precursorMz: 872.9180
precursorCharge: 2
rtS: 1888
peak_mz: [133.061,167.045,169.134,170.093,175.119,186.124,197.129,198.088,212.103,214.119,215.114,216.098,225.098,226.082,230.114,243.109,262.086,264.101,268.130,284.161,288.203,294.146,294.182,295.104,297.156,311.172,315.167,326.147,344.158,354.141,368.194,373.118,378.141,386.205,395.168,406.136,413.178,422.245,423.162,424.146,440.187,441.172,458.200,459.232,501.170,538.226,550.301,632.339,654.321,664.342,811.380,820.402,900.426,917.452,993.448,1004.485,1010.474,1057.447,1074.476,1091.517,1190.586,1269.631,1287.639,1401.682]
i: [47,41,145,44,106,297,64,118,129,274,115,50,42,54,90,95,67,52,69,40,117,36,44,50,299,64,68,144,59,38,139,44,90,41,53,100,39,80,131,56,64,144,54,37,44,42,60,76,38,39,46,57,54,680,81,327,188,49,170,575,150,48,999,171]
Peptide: GGTQNPVSSPGMSQELR - high, 99%
Theoretical neutral mass: 1743.8210 Da
Explained intensity: 62%
Cleavages seen: 11 of 16
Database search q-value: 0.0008
Species: Homo sapiens
Precursor neutral mass: 1743.821 Da
Cleavage: one end was not made by the enzyme
Fragment matches: 1287.639 [y12] | 917.452 [y8] | 1091.517 [y10] | 1004.485 [y9] | 1401.682 [y13] | 1190.586 [y11] | 169.134 [internal PV-CO] | 326.147 [b4-H2O] | 441.172 [b5-NH3] | 212.103 [internal NP] | 198.088 [b3-H2O] | 288.203 [y2] | 215.114 [internal QN-CO] | 175.119 [y1] | 243.109 [internal QN] | 230.114 [internal TQ] | 632.339 [y5] | 440.187 [b5-H2O] | 311.172 [internal NPV] | 197.129 [internal PV] | 344.158 [b4] | 820.402 [y7] | 900.426 [y8-NH3] | 458.200 [b5] | 216.098 [b3] | 1269.631 [y12-H2O] | 538.226 [b6-NH3] | 284.161 [internal PVS] | 654.321 [b7] | 459.232 [y8++]

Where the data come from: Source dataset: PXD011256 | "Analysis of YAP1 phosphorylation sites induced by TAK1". In terms of species, the sample is from Homo sapiens. Anti-Flag immunoprecipitation of YAP from transfected HEK293T cells, trypsin digestion 16 h, C18 ZipTip desalting; nano-LC (Easy nLC, 12 cm C18 1.9 µm column) on LTQ Orbitrap Elite; label-free phosphosite quantitation by extracted ion chromatograms. Sample details: strain: HEK293T; material: cells; genotype: Flag-YAP with HA-TAK1 kinase-dead overexpression; extract: anti-Flag immunoprecipitate (YAP). The digesting enzyme was trypsin. Fragmentation was carried out by HCD, with LTQ Orbitrap Elite as the instrument.